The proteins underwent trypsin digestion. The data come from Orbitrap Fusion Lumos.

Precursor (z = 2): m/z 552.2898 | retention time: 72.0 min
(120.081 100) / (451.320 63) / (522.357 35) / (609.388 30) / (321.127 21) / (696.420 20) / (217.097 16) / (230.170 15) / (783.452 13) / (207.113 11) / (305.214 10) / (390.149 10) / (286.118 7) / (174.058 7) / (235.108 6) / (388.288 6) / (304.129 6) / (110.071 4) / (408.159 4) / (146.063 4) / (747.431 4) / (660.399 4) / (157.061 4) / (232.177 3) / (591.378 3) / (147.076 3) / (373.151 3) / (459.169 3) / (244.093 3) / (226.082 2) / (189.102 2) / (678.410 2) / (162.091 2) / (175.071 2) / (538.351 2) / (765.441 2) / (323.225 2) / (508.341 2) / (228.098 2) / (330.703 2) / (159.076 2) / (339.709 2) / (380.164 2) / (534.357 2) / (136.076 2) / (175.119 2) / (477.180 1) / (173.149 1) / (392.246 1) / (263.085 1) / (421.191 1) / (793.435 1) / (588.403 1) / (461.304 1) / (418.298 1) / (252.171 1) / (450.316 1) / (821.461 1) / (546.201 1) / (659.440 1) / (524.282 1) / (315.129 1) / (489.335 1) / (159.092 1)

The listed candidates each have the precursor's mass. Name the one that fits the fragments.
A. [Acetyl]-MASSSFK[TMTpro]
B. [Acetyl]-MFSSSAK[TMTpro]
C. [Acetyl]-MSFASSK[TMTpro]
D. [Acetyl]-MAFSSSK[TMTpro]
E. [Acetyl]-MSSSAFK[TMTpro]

Answer B: [Acetyl]-MFSSSAK[TMTpro]. b and y ion matches: 2 for A, 8 for B, 5 for C, 3 for D and 2 for E.

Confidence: firm, 99%
Assigned peaks:
mz,ion
120.081,imm. F
146.063,a1
147.076,SS-CO internal
157.061,SS-H2O internal
159.076,SA internal
174.058,b1
175.071,SS internal
207.113,FS-CO internal
217.097,FS-H2O internal
235.108,FS internal
305.214,intact tag
321.127,b2
339.709,y4-H2O++
380.164,a3
390.149,b3-H2O
408.159,b3
451.320,y1
477.180,b4-H2O
522.357,y2
591.378,y3-H2O
609.388,y3
678.410,y4-H2O
696.420,y4
765.441,y5-H2O
783.452,y5